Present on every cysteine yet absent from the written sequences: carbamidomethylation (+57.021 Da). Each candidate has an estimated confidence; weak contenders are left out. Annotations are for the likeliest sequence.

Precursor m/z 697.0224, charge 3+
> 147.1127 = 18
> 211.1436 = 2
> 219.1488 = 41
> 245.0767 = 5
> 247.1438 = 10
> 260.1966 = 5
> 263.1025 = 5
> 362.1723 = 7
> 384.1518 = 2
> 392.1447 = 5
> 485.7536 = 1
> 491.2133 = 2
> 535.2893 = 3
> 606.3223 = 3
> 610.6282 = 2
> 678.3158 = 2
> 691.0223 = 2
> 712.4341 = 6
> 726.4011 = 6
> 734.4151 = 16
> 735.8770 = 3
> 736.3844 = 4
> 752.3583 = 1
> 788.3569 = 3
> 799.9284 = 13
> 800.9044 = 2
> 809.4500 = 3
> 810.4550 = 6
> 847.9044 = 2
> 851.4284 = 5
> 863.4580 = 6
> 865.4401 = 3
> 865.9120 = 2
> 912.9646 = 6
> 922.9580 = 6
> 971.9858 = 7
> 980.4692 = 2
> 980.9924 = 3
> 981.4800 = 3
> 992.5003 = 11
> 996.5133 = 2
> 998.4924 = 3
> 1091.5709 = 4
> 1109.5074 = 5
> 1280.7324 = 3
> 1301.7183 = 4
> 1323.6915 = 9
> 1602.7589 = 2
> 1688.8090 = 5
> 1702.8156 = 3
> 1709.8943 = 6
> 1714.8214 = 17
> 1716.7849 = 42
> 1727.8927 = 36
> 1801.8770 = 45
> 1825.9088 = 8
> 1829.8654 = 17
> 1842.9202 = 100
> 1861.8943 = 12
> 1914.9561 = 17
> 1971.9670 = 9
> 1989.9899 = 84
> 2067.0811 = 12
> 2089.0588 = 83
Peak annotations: 219.1488 int(FV-CO) | 247.1438 int(FV) | 362.1723 int(LTM[Oxidation]) | 491.2133 int(ELTM[Oxidation]) | 691.0223 precursor-H2O^3+ | 734.4151 y6 | 735.8770 y12^2+ | 736.3844 y12^2+ M+1 | 800.9044 y13-NH3^2+ | 863.4580 y7-H2O | 865.4401 b7 | 912.9646 y15-H2O^2+ | 1323.6915 y11 | 1702.8156 b14 | 1801.8770 b15 | 1825.9088 y15-NH3 | 1842.9202 y15 | 1914.9561 b16 | 1971.9670 y16-H2O | 1989.9899 y16
Call: [Formyl]-AFQPFFVELTM[Oxidation]PYSVIR, 0.30

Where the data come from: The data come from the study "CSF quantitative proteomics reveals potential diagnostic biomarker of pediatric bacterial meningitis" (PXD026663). Source organism: Homo sapiens. Peptides were produced with trypsin as the protease. Instrument = Q Exactive. The software merged each recognised isotope cluster into one peak at charge 1.